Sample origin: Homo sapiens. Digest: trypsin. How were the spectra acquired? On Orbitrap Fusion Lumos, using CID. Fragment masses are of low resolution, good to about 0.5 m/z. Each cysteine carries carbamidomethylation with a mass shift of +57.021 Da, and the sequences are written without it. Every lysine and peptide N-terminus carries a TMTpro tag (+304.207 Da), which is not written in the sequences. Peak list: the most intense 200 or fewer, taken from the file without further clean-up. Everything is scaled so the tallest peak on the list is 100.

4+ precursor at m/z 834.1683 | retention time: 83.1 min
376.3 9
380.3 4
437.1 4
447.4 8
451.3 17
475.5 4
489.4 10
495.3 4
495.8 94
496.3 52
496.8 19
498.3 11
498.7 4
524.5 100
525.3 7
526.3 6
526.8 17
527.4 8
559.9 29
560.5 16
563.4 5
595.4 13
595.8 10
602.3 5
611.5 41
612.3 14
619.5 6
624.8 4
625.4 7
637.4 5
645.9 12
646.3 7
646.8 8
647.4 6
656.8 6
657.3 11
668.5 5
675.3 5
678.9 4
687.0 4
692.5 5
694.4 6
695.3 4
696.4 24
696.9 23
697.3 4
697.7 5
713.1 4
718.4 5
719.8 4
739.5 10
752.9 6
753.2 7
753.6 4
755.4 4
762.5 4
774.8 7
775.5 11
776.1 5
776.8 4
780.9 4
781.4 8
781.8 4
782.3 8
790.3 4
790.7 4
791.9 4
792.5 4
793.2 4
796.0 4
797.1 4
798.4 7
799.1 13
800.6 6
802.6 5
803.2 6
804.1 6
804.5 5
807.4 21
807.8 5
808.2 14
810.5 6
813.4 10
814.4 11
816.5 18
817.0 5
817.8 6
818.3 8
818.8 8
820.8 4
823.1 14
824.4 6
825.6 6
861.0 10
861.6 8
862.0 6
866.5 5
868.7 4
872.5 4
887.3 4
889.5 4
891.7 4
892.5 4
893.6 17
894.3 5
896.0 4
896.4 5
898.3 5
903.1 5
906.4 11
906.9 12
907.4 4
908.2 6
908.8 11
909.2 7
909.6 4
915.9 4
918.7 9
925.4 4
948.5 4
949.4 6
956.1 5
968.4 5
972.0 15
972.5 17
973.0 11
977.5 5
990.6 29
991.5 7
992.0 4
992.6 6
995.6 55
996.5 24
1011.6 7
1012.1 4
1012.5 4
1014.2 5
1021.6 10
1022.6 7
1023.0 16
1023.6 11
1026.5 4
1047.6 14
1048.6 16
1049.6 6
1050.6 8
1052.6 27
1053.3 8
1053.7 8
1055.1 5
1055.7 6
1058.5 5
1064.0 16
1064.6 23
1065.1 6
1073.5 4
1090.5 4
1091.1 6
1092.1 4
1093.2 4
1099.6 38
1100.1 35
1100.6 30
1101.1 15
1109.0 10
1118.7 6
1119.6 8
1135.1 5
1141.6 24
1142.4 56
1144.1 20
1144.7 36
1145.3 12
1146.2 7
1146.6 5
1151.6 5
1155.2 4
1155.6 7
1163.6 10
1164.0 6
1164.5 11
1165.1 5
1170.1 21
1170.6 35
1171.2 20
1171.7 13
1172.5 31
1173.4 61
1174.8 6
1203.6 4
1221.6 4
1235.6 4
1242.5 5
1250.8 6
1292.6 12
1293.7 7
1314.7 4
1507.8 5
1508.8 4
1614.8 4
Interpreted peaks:
mz,ion
451.3,y1 +K
611.5,y2 +C
739.5,y3 +Q
893.6,y5 +PG
447.4,y5^2+
990.6,y6 +P
495.8,y6^2+
1047.6,y7 +G
524.5,y7^2+
559.9,y8^2+ +A
595.4,y9^2+ +A
645.9,y10^2+ +T
696.4,y11^2+ +T
861.0,y14^2+ +SEI
1141.6,y19^2+
1170.1,y20^2+ +G
376.3,b1 +A
489.4,b2 +L
718.4,b4 +ND
775.5,b5 +G
995.6,b7 +GY
1052.6,b8 +G
807.4,b13^2+
972.0,b16^2+ +SEI
1109.0,b19^2+ +TTA
1144.1,b20^2+ +A
1172.5,b21^2+ +G
814.4,b6-H2O
1099.6,b19-H2O^2+
1163.6,b21-H2O^2+
612.3,y2 isotope
991.5,y6 isotope
996.5,b7 isotope
Top candidate: ALNDGGYGPYSDVSEITTAAGPPGQCK, probability 99%
PTMs: only the fixed ones | Calculated monoisotopic mass: 3332.6480 Da | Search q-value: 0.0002 | Protein: Fibronectin type III domain-containing protein 3B (FNDC3B, Q53EP0) | Position in protein: 745-771 | Organism: Homo sapiens | Residues whose order the peaks leave open: N3-D4, G6-Y7, P9-V13, S14-I16, P23-G24